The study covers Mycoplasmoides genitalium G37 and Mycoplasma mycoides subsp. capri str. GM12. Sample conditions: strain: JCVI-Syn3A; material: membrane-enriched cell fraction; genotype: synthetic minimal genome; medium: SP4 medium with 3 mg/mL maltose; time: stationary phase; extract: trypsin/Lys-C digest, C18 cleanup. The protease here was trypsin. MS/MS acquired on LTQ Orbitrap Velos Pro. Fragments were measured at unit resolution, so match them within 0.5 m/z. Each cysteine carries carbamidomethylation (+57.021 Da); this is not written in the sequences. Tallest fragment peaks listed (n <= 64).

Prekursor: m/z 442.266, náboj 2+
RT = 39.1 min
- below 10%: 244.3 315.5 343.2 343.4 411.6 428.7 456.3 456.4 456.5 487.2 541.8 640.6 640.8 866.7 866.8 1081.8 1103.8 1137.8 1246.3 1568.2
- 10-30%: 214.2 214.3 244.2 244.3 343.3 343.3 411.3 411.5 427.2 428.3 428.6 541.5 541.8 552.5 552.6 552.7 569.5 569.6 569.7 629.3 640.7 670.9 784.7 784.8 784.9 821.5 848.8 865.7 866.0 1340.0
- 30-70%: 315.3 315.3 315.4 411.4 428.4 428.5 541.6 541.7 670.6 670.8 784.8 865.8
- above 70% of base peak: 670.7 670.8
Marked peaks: [(244.3, "y2 +PK"), (315.3, "y3 +A"), (428.5, "y4 +I"), (456.4, "b4"), (569.6, "b5 +I"), (640.7, "b6 +A"), (411.5, "y4-17"), (552.6, "b5-17"), (541.5, "a5")]
What it could be:
1) LNIDIAPK | 0.80